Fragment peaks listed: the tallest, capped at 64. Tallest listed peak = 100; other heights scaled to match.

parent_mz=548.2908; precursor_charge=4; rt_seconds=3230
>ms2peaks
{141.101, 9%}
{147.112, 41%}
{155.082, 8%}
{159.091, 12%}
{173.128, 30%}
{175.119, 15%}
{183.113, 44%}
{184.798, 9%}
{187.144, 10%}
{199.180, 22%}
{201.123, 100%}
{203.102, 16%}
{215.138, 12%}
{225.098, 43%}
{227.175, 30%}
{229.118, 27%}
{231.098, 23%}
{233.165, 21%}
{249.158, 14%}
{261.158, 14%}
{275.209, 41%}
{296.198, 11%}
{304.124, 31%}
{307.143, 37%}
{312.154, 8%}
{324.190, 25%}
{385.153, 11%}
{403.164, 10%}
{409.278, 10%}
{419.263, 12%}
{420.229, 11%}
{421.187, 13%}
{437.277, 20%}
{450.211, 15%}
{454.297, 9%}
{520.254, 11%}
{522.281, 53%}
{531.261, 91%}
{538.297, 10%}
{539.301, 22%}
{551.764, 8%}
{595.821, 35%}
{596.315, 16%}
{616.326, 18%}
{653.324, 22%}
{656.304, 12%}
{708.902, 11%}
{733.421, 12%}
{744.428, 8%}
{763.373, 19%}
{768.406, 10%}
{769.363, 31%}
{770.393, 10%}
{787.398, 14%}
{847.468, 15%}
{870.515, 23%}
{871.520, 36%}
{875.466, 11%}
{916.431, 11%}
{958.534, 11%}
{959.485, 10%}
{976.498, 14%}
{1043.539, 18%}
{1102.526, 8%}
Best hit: QKGPDFLVTEVENGGSLGSKK (confidence 90%)
Chemical formula: C95H156N26O33
Theoretical neutral mass: 2189.1328 Da
Mass error: +0.6 ppm
Share of listed intensity explained: 15%
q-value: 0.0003
Neutral mass: 2189.134 Da
Assigned peaks:
* 147.112 = y1
* 275.209 = y2
* 419.263 = y4
* 538.297 = y11++
* 653.324 = y13++
* 656.304 = b6-NH3
* 733.421 = y8
* 768.406 = b7-H2O
* 847.468 = y9
* 959.485 = y10-NH3
* 976.498 = y10

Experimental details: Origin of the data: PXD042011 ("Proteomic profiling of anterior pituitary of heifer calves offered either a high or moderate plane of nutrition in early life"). In terms of species, the sample is from Bos taurus. Frozen pituitary tissue was bead-homogenised and the protein extracted, then digested with the PreOmics iST kit. Label-free LC-MS/MS used an M-Class UPLC coupled to a Q Exactive HF-X in random order. Proteins were quantified with MaxQuant. Sample conditions: material: anterior pituitary; time: 21 weeks of age. Digestion was done with trypsin. The method of fragmentation was HCD.